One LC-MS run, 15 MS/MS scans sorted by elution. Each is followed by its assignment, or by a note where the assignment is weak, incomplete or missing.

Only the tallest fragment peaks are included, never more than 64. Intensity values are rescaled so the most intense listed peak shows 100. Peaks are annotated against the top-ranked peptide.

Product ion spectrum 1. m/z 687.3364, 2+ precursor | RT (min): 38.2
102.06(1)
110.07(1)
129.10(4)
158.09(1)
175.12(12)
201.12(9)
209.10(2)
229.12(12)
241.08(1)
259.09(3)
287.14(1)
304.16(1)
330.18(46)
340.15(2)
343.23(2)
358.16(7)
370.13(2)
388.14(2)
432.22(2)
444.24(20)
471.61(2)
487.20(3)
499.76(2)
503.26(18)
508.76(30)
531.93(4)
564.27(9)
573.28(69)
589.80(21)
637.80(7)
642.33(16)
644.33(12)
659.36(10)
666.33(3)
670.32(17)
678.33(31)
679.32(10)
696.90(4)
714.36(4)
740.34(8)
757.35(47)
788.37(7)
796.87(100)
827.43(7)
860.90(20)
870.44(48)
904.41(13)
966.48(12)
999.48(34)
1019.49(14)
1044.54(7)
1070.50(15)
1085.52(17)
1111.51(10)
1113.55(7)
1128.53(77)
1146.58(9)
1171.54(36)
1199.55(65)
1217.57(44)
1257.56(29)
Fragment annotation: 175.12 = y1 | 304.16 = y2 | 432.22 = y3 | 503.26 = y4 | 659.36 = y5 | 330.18 = y5 2+ | 444.24 = y7 2+ | 508.76 = y8 2+ | 573.28 = y9 2+ | 637.80 = y10 2+ | 229.12 = b2 | 358.16 = b3 | 487.20 = b4 | 1070.50 = b9 | 1199.55 = b10 | 158.09 = y1-NH3 | 287.14 = y2-NH3 | 642.33 = y5-NH3 | 757.35 = y6-NH3 | 870.44 = y7-NH3 | 999.48 = y8-NH3 | 499.76 = y8-H2O 2+ | 1128.53 = y9-NH3 | 564.27 = y9-H2O 2+ | 1257.56 = y10-NH3 | 340.15 = b3-H2O | 201.12 = a2 | 678.33 = precursor-H2O 2+ | 241.08 = int. EE-H2O | 259.09 = int. EE | 370.13 = int. EEE-H2O | 388.14 = int. EEE | 102.06 = imm. E
What it could be:
#1 VEEELDRAQER (prob. 0.99)
Error: -0.0 ppm
Matched intensity: 61%
Bond coverage: 9 of 10
Observed mass: 1372.658 Da

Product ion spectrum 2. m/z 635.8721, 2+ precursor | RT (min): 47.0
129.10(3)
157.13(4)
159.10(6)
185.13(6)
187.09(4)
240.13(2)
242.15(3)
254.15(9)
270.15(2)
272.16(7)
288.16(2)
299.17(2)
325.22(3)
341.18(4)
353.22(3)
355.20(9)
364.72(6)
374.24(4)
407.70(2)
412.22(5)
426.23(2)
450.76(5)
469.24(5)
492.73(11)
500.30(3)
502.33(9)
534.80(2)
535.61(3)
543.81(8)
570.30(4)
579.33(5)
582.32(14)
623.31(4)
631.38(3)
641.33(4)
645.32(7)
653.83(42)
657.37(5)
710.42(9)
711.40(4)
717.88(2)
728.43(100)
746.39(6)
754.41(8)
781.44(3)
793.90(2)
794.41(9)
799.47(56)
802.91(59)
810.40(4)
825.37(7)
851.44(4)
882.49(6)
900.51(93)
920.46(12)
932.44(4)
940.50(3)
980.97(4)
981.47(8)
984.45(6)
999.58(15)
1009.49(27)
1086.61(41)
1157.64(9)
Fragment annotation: 374.24 = y3 | 502.33 = y4 | 631.38 = y5 | 728.43 = y6 | 364.72 = y6 2+ | 799.47 = y7 | 900.51 = y8 | 450.76 = y8 2+ | 999.58 = y9 | 500.30 = y9 2+ | 1086.61 = y10 | 543.81 = y10 2+ | 579.33 = y11 2+ | 185.13 = b2 | 272.16 = b3 | 129.10 = y1-H2O | 710.42 = y6-H2O | 711.40 = y6-NH3 | 534.80 = y10-H2O 2+ | 254.15 = b3-H2O | 353.22 = b4-H2O | 157.13 = a2 | 270.15 = int. TAP | 288.16 = int. SVT | 355.20 = int. PEK | 426.23 = int. APEK | 469.24 = int. PEKN | 582.32 = int. PEKNL
What it could be:
#1 LASVTAPEKNLK (prob. 0.99)
Error: +0.3 ppm
Matched intensity: 59%
Bond coverage: 9 of 11
Protein: Pigment epithelium-derived factor (Serpinf1, P97298)
Observed mass: 1269.730 Da

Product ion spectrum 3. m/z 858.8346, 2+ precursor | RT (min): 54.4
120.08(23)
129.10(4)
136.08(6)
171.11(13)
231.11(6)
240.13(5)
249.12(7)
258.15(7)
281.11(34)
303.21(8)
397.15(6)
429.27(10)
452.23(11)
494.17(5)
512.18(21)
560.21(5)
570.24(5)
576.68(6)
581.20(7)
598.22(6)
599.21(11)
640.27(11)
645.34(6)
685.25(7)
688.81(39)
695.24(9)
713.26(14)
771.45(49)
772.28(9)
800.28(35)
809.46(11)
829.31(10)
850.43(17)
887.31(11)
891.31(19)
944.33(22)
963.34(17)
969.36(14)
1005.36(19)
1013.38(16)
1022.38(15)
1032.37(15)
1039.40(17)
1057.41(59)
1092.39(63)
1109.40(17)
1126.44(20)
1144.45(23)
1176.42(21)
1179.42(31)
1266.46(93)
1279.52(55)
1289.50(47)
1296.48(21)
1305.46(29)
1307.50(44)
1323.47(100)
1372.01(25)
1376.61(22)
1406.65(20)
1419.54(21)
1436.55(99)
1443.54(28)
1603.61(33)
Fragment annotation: 281.11 = y2 | 969.36 = y8 | 1603.61 = y15 | 171.11 = b2 | 258.15 = b3 | 1057.41 = b11 | 1144.45 = b12 | 1307.50 = b13 | 1436.55 = b14 | 240.13 = b3-H2O | 1039.40 = b11-H2O | 1126.44 = b12-H2O | 1289.50 = b13-H2O | 1419.54 = b14-NH3 | 1279.52 = a13 | 397.15 = int. SDGH | 120.08 = imm. F | 136.08 = imm. Y
What it could be:
#1 IGSSSNSDGHDSYEFD (prob. 0.99)
Error: -0.0 ppm
Matched intensity: 36%
Bond coverage: 8 of 15
Protein: Dentin sialophosphoprotein (Dspp, P97399)
Observed mass: 1715.655 Da

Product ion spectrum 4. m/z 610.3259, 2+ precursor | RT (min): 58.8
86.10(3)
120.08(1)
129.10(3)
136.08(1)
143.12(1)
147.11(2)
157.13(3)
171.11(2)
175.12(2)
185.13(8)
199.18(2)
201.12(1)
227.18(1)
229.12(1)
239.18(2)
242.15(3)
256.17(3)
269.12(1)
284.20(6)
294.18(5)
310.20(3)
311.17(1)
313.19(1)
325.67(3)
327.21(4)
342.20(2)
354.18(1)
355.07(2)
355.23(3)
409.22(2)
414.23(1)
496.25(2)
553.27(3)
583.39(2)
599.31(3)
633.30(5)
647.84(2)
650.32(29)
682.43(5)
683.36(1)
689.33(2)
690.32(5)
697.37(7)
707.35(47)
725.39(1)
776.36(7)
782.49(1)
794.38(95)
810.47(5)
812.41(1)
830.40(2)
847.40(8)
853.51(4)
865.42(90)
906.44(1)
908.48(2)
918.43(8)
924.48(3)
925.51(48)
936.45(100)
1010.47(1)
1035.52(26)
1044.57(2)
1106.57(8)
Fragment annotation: 175.12 = y1 | 409.22 = y3 | 496.25 = y4 | 553.27 = y5 | 650.32 = y6 | 325.67 = y6 2+ | 707.35 = y7 | 354.18 = y7 2+ | 794.38 = y8 | 865.42 = y9 | 936.45 = y10 | 1035.52 = y11 | 1106.57 = y12 | 185.13 = b2 | 284.20 = b3 | 355.23 = b4 | 633.30 = y6-NH3 | 689.33 = y7-H2O | 690.32 = y7-NH3 | 847.40 = y9-H2O | 157.13 = a2 | 143.12 = int. AV-CO | 171.11 = int. AV | 242.15 = int. AVA | 313.19 = int. AVAA | 86.10 = imm. L/I | 120.08 = imm. F
What it could be:
#1 LAVAASGPGSSFR (prob. 0.99)
Error: +1.3 ppm
Matched intensity: 76%
Bond coverage: 11 of 12
Protein: Pregnancy zone protein (Pzp, Q61838)
Observed mass: 1218.637 Da

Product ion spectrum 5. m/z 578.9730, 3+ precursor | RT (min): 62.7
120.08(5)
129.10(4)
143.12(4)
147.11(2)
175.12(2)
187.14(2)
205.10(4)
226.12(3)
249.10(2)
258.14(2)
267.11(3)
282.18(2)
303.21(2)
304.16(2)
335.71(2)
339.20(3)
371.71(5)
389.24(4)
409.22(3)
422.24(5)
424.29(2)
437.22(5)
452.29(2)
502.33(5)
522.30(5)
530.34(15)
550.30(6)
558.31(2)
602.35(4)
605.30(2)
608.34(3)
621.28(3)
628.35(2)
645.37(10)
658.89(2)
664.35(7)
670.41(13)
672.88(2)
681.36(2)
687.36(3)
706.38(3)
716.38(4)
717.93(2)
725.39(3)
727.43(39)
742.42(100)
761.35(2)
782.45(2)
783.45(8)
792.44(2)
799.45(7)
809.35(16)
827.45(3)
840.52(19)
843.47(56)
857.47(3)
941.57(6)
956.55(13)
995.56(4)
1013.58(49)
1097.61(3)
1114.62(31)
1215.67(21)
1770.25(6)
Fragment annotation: 175.12 = y1 | 303.21 = y2 | 530.34 = y4 | 645.37 = y5 | 742.42 = y6 | 371.71 = y6 2+ | 843.47 = y7 | 422.24 = y7 2+ | 956.55 = y8 | 1013.58 = y9 | 1114.62 = y10 | 1215.67 = y11 | 608.34 = y11 2+ | 716.38 = y13 2+ | 205.10 = b2 | 304.16 = b3 | 621.28 = b6 | 628.35 = y5-NH3 | 725.39 = y6-NH3 | 995.56 = y9-H2O | 664.35 = y12-NH3 2+ | 761.35 = b8-H2O | 120.08 = imm. F
What it could be:
#1 FGVSETTGLTPDQVKR (prob. 0.99)
Error: +1.4 ppm
Matched intensity: 62%
Bond coverage: 12 of 15
Protein: Sarcoplasmic/endoplasmic reticulum calcium ATPase 1 (Atp2a1, Q8R429)
Observed mass: 1733.897 Da

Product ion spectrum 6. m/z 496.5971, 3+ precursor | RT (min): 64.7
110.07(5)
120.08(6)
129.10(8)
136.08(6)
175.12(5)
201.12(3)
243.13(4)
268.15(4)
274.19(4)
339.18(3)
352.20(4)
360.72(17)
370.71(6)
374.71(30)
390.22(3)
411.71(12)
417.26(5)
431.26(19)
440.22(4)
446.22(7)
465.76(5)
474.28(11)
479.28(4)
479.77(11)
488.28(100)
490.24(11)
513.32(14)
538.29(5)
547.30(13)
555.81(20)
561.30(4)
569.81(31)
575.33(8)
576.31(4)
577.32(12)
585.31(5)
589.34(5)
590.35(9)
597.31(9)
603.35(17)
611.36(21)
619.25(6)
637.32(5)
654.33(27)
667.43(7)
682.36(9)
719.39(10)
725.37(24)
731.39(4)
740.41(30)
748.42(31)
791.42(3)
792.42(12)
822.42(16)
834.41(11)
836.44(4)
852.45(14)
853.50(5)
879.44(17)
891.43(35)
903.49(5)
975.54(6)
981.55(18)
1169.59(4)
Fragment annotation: 611.36 = b5 | 748.42 = b6 | 374.71 = b6 2+ | 431.26 = b7 2+ | 488.28 = b8 2+ | 569.81 = b9 2+ | 731.39 = b6-NH3 | 479.28 = b8-H2O 2+ | 479.77 = b8-NH3 2+ | 561.30 = b9-NH3 2+ | 110.07 = imm. H | 120.08 = imm. F | 136.08 = imm. Y
What it could be:
#1 RVIQNHLNYPFS (prob. 0.70)
Observed mass: 1486.769 Da

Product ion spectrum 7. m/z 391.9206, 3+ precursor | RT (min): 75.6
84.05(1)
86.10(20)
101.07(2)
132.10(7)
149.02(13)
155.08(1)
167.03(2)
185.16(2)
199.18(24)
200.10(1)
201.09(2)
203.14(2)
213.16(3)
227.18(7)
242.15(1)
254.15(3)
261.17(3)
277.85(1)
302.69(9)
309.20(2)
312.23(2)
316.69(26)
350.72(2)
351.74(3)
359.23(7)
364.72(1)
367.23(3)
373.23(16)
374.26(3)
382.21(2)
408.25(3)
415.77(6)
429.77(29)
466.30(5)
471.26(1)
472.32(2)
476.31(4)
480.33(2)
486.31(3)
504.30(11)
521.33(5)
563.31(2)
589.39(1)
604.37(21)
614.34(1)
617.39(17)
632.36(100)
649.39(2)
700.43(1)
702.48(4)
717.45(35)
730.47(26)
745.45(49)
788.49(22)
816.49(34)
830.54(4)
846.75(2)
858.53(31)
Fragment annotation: 132.10 = y1 | 203.14 = y2 | 227.18 = b2 | 480.33 = b4 | 617.39 = b5 | 309.20 = b5 2+ | 730.47 = b6 | 858.53 = b7 | 429.77 = b7 2+ | 486.31 = b8 2+ | 199.18 = a2 | 702.48 = a6 | 830.54 = a7 | 504.30 = int. IPRH | 632.36 = int. PRHLQ | 745.45 = int. PRHLQL | 84.05 = imm. Q-NH3 | 86.10 = imm. L/I | 101.07 = imm. Q
What it could be:
#1 IIPRHLQLAI (prob. 0.99)
Error: +0.5 ppm
Matched intensity: 57%
Bond coverage: 7 of 9
Observed mass: 1172.740 Da

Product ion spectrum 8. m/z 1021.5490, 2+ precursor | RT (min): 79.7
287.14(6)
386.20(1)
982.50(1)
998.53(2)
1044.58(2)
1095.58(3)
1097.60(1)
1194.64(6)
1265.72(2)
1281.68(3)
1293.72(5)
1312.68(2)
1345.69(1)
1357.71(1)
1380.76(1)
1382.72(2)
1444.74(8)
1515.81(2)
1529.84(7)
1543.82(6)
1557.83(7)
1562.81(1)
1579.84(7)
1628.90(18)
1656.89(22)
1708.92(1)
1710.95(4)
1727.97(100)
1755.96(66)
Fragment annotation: 287.14 = y3 | 386.20 = y4 | 1312.68 = y13 | 1579.84 = y16 | 1044.58 = b10 | 1357.71 = b13 | 1444.74 = b14 | 1557.83 = b15 | 1656.89 = b16 | 1755.96 = b17 | 1562.81 = y16-NH3 | 1529.84 = a15 | 1628.90 = a16 | 1727.97 = a17
What it could be:
#1 IVYSPVAGTRPSESIVVPGN (prob. 0.90)
Error: -0.5 ppm
Matched intensity: 85%
Bond coverage: 8 of 19
Protein: Collagen alpha-1(XII) chain (Col12a1, Q60847)
Observed mass: 2041.083 Da

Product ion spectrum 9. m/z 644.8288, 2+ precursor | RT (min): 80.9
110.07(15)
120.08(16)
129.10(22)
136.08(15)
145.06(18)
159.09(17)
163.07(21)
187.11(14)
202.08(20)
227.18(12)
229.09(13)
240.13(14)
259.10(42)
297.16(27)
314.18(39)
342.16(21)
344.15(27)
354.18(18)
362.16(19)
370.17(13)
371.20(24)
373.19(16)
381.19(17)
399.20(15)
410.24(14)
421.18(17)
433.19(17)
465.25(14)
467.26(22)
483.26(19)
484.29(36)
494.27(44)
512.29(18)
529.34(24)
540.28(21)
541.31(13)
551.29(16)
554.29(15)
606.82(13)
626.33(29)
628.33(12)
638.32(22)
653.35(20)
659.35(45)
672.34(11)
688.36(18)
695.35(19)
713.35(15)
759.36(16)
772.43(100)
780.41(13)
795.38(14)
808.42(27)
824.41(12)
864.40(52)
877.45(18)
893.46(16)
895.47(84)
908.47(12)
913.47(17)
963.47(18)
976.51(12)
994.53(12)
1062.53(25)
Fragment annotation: 163.07 = y2 | 229.09 = b4 | 399.20 = b6 | 512.29 = b7 | 713.35 = b10 | 913.47 = b12 | 145.06 = y2-H2O | 202.08 = y3-H2O | 259.10 = y4-H2O | 759.36 = y10-H2O | 381.19 = b6-H2O | 494.27 = b7-H2O | 551.29 = b8-H2O | 638.32 = b9-H2O | 695.35 = b10-H2O | 808.42 = b11-H2O | 895.47 = b12-H2O | 994.53 = b13-H2O | 371.20 = a6 | 484.29 = a7
What it could be:
#1 GGGGLGLGSGLSVGGSG (prob. 0.90)
Error: +0.9 ppm
Matched intensity: 35%
Bond coverage: 6 of 16
Protein: Keratin, type II cytoskeletal 5 (Krt5, Q922U2)
Observed mass: 1287.643 Da

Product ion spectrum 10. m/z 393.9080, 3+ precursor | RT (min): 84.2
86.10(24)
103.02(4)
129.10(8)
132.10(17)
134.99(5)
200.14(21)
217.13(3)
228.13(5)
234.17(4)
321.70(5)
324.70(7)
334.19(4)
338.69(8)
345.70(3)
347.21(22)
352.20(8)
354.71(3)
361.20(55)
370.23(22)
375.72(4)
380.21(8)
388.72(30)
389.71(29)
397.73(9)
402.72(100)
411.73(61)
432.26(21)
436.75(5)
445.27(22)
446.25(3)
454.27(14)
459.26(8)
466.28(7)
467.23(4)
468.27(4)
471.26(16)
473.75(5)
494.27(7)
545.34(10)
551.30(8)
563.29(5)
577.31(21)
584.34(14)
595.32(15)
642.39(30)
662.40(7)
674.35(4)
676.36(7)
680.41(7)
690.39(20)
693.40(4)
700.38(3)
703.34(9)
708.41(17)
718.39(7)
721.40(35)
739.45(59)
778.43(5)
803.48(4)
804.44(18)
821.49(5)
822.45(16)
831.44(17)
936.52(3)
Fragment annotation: 132.10 = y1 | 228.13 = b2 | 471.26 = b4 | 584.34 = b5 | 721.40 = b6 | 361.20 = b6 2+ | 822.45 = b7 | 411.73 = b7 2+ | 468.27 = b8 2+ | 352.20 = b6-H2O 2+ | 804.44 = b7-H2O | 402.72 = b7-H2O 2+ | 459.26 = b8-H2O 2+ | 200.14 = a2 | 693.40 = a6 | 467.23 = int. DLHT | 494.27 = int. KDLH | 86.10 = imm. L/I
What it could be:
#1 NLKDLHTLIL (prob. 0.99)
Error: -0.1 ppm
Matched intensity: 45%
Bond coverage: 7 of 9
Protein: Decorin (Dcn, P28654)
Observed mass: 1178.702 Da

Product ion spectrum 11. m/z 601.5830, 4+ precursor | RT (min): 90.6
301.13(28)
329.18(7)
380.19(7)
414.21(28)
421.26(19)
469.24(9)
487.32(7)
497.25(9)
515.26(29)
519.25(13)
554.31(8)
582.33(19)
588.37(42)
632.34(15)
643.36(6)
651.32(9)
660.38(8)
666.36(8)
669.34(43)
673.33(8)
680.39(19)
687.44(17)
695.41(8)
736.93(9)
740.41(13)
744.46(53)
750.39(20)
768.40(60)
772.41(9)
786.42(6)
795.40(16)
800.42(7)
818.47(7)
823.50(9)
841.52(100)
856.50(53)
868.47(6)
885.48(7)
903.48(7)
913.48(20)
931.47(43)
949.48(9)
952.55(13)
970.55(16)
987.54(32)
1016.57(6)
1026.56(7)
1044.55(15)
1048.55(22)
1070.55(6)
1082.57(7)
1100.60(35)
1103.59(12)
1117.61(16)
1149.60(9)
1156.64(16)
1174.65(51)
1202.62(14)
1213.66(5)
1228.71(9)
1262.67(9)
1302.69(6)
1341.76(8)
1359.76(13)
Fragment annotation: 487.32 = y4 | 588.37 = y5 | 687.44 = y6 | 744.46 = y7 | 841.52 = y8 | 421.26 = y8 2+ | 970.55 = y9 | 1174.65 = y11 | 1359.76 = y13 | 680.39 = y13 2+ | 736.93 = y14 2+ | 818.47 = y15 2+ | 301.13 = b2 | 414.21 = b3 | 515.26 = b4 | 669.34 = b6 | 768.40 = b7 | 931.47 = b8 | 1044.55 = b9 | 823.50 = y8-H2O | 952.55 = y9-H2O | 1100.60 = y10-NH3 | 1156.64 = y11-H2O | 643.36 = y12-NH3 2+ | 1341.76 = y13-H2O | 497.25 = b4-H2O | 651.32 = b6-H2O | 750.39 = b7-H2O | 740.41 = a7 | 903.48 = a8 | 329.18 = int. TNI | 469.24 = int. PGVTN | 582.33 = int. PGVTNI
What it could be:
#1 YHLTPGVYIGKGFEPGVTNILK (prob. 0.99)
Error: +1.3 ppm
Matched intensity: 68%
Bond coverage: 14 of 21
Protein: Periostin (Postn, Q62009)
Observed mass: 2402.303 Da

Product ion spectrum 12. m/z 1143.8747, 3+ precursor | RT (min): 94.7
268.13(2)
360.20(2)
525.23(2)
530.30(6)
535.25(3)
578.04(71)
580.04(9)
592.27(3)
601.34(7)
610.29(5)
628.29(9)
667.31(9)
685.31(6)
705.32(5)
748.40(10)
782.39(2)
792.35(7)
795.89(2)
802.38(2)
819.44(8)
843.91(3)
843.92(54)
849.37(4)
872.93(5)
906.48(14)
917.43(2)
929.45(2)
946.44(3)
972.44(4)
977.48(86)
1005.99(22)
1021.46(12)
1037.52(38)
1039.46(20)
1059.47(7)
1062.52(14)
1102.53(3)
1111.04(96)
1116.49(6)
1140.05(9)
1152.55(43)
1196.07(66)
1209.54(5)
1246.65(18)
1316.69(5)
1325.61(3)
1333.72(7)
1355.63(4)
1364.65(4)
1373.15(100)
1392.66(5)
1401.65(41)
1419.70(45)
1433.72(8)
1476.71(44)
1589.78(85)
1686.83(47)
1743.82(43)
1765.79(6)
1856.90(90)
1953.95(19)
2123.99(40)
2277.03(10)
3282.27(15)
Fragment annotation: 360.20 = y3 | 530.30 = y5 | 601.34 = y6 | 748.40 = y7 | 819.44 = y8 | 906.48 = y9 | 1037.52 = y10 | 1152.55 = y11 | 1419.70 = y14 | 1476.71 = y15 | 1589.78 = y16 | 1686.83 = y17 | 843.92 = y17 2+ | 1743.82 = y18 | 1856.90 = y19 | 1953.95 = y20 | 977.48 = y20 2+ | 1005.99 = y21 2+ | 2123.99 = y22 | 1062.52 = y22 2+ | 1111.04 = y23 2+ | 1196.07 = y25 2+ | 1373.15 = y29 2+ | 1401.65 = y30 2+ | 628.29 = b7 | 685.31 = b8 | 1039.46 = b12 | 1209.54 = b14 | 1102.53 = y23-NH3 2+ | 1364.65 = y29-NH3 2+ | 1392.66 = y30-H2O 2+ | 610.29 = b7-H2O | 667.31 = b8-H2O | 1021.46 = b12-H2O | 268.13 = int. GPP[Oxidation] | 525.23 = int. PP[Oxidation]GSP[Oxidation]G | 535.25 = int. P[Oxidation]GPP[Oxidation]GP
What it could be:
#1 SGETGPVGPP[Oxidation]GSP[Oxidation]GPP[Oxidation]GPP[Oxidation]GPP[Oxidation]GPGIDMSAFAGLGQR (prob. 0.70)
Observed mass: 3428.602 Da

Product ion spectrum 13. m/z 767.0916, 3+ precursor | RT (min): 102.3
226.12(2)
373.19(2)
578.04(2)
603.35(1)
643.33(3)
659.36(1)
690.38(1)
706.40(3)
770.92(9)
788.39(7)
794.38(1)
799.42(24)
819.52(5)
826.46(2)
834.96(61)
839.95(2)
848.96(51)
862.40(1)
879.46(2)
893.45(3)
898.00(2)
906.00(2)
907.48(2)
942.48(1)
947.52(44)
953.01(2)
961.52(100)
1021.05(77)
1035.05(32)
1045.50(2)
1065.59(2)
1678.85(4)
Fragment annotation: 603.35 = y5 | 659.36 = b5 | 706.40 = b12 2+ | 770.92 = b13 2+ | 799.42 = b14 2+ | 848.96 = b15 2+ | 961.52 = b17 2+ | 1035.05 = b18 2+ | 839.95 = b15-H2O 2+ | 953.01 = b17-NH3 2+ | 226.12 = int. PQ | 373.19 = int. PQF
What it could be:
#1 NIFQRPLGSRIEEGVPQFLV (prob. 0.90)
Error: +2.0 ppm
Matched intensity: 51%
Bond coverage: 7 of 19
Protein: Collagen alpha-3(VI) chain (Col6a3, E9PWQ3)
Observed mass: 2298.253 Da

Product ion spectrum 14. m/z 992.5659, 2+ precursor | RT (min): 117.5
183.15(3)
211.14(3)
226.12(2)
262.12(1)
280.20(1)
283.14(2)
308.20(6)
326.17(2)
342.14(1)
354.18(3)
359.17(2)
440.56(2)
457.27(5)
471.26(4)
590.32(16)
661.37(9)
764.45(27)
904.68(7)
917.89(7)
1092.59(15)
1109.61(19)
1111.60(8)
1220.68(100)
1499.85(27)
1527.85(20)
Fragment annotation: 457.27 = y4 | 764.45 = y7 | 661.37 = b5 | 1092.59 = b9 | 1220.68 = b10 | 1527.85 = b13 | 183.15 = int. PI-CO | 211.14 = int. PI | 262.12 = int. NF | 308.20 = int. PPI | 326.17 = int. PLD
What it could be:
#1 YLRLDGNFLKPPIPLDL (prob. 0.85)
Error: -1.1 ppm
Matched intensity: 66%
Bond coverage: 4 of 16
Protein: Prolargin (Prelp, Q9JK53)
Observed mass: 1983.117 Da

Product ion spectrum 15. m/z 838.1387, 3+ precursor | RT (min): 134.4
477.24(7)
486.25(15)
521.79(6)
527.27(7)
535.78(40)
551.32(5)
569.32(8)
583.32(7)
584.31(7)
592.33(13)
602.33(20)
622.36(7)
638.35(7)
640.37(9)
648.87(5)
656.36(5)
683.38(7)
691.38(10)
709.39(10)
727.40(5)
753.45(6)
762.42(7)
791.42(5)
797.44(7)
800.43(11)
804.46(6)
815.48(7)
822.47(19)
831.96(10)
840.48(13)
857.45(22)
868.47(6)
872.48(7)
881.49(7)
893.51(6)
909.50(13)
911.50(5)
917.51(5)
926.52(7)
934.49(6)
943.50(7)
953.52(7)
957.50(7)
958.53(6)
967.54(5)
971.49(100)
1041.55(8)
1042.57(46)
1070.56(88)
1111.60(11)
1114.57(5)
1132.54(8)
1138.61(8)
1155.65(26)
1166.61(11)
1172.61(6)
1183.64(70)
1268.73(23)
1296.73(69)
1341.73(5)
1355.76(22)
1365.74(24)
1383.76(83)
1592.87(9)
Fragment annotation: 602.33 = b6 | 800.43 = b8 | 857.45 = b9 | 971.49 = b10 | 486.25 = b10 2+ | 1070.56 = b11 | 535.78 = b11 2+ | 1183.64 = b12 | 592.33 = b12 2+ | 1296.73 = b13 | 648.87 = b13 2+ | 1383.76 = b14 | 584.31 = b6-H2O | 477.24 = b10-H2O 2+ | 527.27 = b11-NH3 2+ | 1166.61 = b12-NH3 | 583.32 = b12-H2O 2+ | 1365.74 = b14-H2O | 683.38 = b14-H2O 2+ | 831.96 = b17-H2O 2+ | 881.49 = b18-H2O 2+ | 917.51 = b19-NH3 2+ | 967.54 = b20-H2O 2+ | 943.50 = a10 | 1042.57 = a11 | 1155.65 = a12 | 1355.76 = a14
What it could be:
#1 LRSSASPTGNVLLSPLSVATALSALS (prob. 0.90)
Error: +1.4 ppm
Matched intensity: 71%
Bond coverage: 8 of 25
Protein: Pigment epithelium-derived factor (Serpinf1, P97298)
Observed mass: 2511.394 Da

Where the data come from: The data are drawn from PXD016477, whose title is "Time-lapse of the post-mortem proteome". Material from Mus musculus was analysed. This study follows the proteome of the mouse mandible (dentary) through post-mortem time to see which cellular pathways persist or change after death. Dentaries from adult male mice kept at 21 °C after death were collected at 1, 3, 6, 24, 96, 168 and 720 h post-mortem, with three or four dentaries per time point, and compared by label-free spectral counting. Dentaries cleaned, crushed, HCl-demineralised; pellet resuspended in ammonium bicarbonate/DTT/urea, trypsin digested; nano-LC C18 120 min gradient on Q Exactive, DDA top-10, label-free spectral counting. Experimental condition: strain: CBB6F1; material: mandible (dentary); genotype: wild type; treatment: post-mortem at 21 °C; time: 24 h post-mortem. Protease for the digest: trypsin. The instrument was Q Exactive.